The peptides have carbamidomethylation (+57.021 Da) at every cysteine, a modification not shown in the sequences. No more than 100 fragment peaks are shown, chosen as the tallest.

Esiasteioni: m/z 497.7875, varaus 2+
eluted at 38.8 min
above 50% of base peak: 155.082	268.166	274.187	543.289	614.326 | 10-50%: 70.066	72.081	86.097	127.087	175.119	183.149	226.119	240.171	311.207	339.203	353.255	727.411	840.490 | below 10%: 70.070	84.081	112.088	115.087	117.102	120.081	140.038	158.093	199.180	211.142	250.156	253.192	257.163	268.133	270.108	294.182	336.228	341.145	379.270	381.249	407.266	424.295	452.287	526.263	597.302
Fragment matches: 175.119 y1, 274.187 y2, 543.289 y5, 614.326 y6, 727.411 y7, 840.490 y8, 155.082 b2, 268.166 b3, 381.249 b4, 452.287 b5, 158.093 y1-NH3, 257.163 y2-NH3, 526.263 y5-NH3, 597.302 y6-NH3, 250.156 b3-H2O, 127.087 a2, 240.171 a3, 353.255 a4, 424.295 a5, 183.149 int PL-CO, 211.142 int PL, 226.119 int APG, 270.108 int PGD, 339.203 int IAPG, 341.145 int APGD, 70.066 imm(P), 72.081 imm(V), 86.097 imm(L/I), 112.088 imm(R-NH3)
Matches:
1. GPLIAPGDVR, 0.99
Elemental formula: C44H75N13O13
Calculated monoisotopic mass: 993.5607 Da
Precursor mass error: -0.3 ppm
Share of listed intensity explained: 93%
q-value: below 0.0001
Residues whose order the peaks leave open: G1-P2, P6-D8

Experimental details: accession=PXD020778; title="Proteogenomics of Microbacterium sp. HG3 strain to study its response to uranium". The material is from Microbacterium sp. Experimental condition: strain: HG3. Enzyme used for proteolysis: trypsin. Instrument used: Q Exactive HF.